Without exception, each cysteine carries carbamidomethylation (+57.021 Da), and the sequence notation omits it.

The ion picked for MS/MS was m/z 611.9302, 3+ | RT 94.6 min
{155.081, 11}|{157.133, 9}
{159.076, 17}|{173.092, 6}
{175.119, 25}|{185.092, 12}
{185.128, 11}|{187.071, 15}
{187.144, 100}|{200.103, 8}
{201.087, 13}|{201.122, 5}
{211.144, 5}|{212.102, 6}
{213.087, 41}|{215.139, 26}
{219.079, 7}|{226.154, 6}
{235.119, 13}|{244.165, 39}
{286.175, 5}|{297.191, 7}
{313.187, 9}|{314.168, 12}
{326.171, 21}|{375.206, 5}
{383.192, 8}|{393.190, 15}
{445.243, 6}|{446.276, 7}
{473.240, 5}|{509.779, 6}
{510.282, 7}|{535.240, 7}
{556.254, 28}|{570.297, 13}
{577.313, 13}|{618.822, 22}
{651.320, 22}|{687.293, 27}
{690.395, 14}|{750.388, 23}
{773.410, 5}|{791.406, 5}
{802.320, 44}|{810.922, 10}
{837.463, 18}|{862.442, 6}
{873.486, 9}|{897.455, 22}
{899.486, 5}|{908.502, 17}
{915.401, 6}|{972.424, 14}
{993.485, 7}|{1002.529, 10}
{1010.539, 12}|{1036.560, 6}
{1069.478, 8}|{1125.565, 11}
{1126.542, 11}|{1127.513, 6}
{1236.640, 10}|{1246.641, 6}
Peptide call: GEFTDSAGPGIDMYSMR
Match confidence: 99%
PTMs: none
Matched intensity: 24%
Backbone bonds with an ion: 9 of 16
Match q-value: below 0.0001
Protein's organism: Ruegeria pomeroyi
Order not shown by the fragments: G1-E2, F3-G8, S15-M16
Peak labels:
mz,ion
159.076,a2+
175.119,y1+
187.071,b2+
212.102,int(GPG)
383.192,int(PGID)
393.190,y3+
535.240,y9++
556.254,y4+
687.293,y5+
802.320,y6+
915.401,y7+
972.424,y8+
1069.478,y9+
Further peaks fit a co-eluting peptide: IAQAFIMTGIR, charge 2, m/z 610.84; its peaks: b2+ 185.128, b3+ 313.187, y5+ 577.313, y6+ 690.395, y7+ 837.463, y8+ 908.502, y9+ 1036.560

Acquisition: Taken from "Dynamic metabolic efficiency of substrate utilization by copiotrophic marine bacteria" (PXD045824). Species in the dataset: Alteromonas macleodii and Ruegeria pomeroyi DSS-3. Digestion of the proteins employed trypsin. The experiment used Orbitrap Fusion as its mass spectrometer.